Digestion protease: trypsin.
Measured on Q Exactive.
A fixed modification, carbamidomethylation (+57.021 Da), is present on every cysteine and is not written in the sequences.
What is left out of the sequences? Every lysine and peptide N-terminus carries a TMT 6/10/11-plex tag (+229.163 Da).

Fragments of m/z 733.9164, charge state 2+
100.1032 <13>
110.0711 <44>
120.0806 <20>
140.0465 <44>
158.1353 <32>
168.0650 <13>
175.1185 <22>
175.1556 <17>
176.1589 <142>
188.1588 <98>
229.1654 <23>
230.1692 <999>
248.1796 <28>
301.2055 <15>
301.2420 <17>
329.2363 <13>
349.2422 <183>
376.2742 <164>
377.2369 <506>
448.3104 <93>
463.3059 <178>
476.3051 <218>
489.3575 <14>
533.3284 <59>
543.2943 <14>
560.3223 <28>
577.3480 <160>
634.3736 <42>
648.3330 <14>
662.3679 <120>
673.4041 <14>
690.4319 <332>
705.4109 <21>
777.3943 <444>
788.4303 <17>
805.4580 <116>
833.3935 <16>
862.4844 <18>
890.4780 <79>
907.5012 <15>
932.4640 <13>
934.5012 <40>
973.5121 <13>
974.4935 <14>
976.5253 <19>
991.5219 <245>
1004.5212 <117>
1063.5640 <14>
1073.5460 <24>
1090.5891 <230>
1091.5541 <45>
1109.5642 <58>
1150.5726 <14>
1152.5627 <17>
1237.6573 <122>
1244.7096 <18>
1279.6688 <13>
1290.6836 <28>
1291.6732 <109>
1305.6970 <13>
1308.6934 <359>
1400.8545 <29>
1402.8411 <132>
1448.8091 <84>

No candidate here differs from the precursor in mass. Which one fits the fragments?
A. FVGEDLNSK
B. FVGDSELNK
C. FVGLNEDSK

It's A: FVGEDLNSK. b and y ions matched: 16 for A, 8 for B and 10 for C.

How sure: 0.99
Fragment annotation:
m/z 120.0806: imm. F
m/z 230.1692: intact tag
m/z 349.2422: a1+
m/z 376.2742: y1+
m/z 377.2369: b1+
m/z 448.3104: a2+
m/z 463.3059: y2+
m/z 476.3051: b2+
m/z 533.3284: b3+
m/z 560.3223: y3-NH3+
m/z 577.3480: y3+
m/z 634.3736: a4+
m/z 662.3679: b4+
m/z 673.4041: y4-NH3+
m/z 690.4319: y4+
m/z 777.3943: b5+
m/z 788.4303: y5-NH3+
m/z 805.4580: y5+
m/z 862.4844: a6+
m/z 890.4780: b6+
m/z 934.5012: y6+
m/z 973.5121: y7-H2O+
m/z 974.4935: y7-NH3+
m/z 976.5253: a7+
m/z 991.5219: y7+
m/z 1004.5212: b7+
m/z 1063.5640: a8+
m/z 1073.5460: b8-H2O+
m/z 1090.5891: y8+
m/z 1091.5541: b8+